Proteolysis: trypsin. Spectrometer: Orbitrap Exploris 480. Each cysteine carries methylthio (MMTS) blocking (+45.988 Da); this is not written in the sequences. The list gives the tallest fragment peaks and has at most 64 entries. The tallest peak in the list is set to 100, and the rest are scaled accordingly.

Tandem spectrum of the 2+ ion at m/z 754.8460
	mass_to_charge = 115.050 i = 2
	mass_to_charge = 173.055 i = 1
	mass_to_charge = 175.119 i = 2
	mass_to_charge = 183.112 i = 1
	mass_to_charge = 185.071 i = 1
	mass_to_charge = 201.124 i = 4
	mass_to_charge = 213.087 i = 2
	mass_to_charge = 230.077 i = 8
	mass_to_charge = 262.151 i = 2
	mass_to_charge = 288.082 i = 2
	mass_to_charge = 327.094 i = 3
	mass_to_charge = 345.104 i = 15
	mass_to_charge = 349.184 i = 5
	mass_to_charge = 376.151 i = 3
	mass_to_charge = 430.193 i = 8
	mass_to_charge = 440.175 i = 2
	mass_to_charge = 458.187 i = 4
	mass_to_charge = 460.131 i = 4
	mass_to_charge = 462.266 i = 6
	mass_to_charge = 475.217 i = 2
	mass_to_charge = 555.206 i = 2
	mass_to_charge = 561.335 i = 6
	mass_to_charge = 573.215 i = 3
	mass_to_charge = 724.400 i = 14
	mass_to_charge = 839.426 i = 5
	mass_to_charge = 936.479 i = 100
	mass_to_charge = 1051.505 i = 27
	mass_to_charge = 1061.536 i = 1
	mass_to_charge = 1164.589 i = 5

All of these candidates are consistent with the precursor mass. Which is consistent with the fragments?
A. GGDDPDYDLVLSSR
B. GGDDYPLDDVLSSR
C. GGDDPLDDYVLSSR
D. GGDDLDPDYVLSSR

Answer: D
The counts of b and y ions that match are 9 for A, 9 for B, 11 for C and 15 for D.

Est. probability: 99%
Fragment matches:
  115.050 b2+
  173.055 int. GD
  175.119 y1+
  183.112 int. LS-H2O
  201.124 int. LS
  213.087 int. DP
  230.077 b3+
  262.151 y2+
  288.082 int. GDD
  327.094 b4-H2O+
  345.104 b4+
  349.184 y3+
  376.151 int. PDY
  430.193 a5+
  440.175 b5-H2O+
  458.187 b5+
  462.266 y4+
  475.217 int. PDYV
  555.206 b6-H2O+
  561.335 y5+
  573.215 b6+
  724.400 y6+
  839.426 y7+
  936.479 y8+
  1051.505 y9+
  1164.589 y10+